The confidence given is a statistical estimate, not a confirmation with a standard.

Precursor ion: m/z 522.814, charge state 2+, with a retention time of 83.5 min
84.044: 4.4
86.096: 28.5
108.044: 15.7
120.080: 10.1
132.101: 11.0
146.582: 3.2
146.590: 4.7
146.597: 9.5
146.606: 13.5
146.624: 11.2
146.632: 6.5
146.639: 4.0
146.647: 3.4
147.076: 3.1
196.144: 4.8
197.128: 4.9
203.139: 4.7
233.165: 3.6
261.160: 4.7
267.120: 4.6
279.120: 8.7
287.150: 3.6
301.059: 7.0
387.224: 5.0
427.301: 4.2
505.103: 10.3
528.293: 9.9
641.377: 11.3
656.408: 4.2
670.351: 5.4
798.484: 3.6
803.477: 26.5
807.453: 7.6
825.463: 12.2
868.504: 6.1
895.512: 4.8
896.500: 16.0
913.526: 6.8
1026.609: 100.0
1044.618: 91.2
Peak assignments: 132.101 (y1 +L) | 203.139 (y2 +A) | 387.224 (y4 +PS) | 656.408 (y6 +RL) | 803.477 (y7 +F) | 913.526 (b8) | 528.293 (b4-17) | 641.377 (b5-17) | 825.463 (b7-17) | 895.512 (b8-18) | 896.500 (b8-17) | 1044.618 (precursor) | 84.044 (Imm-Q-17) | 86.096 (Imm-L/I) | 120.080 (Imm-F)
Peptide call: QLFRLPSAL
Est. probability: 99%
Mods: none
Chemical formula: C49H81N13O12
Theoretical neutral mass: 1043.6128 Da
Matched intensity: 49%
Order taken from the database: Q1-L2, R4-L5, P6-S7

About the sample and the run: The sample analysed here came from Homo sapiens. No protease was added before measurement. Instrument for these spectra: Orbitrap Fusion.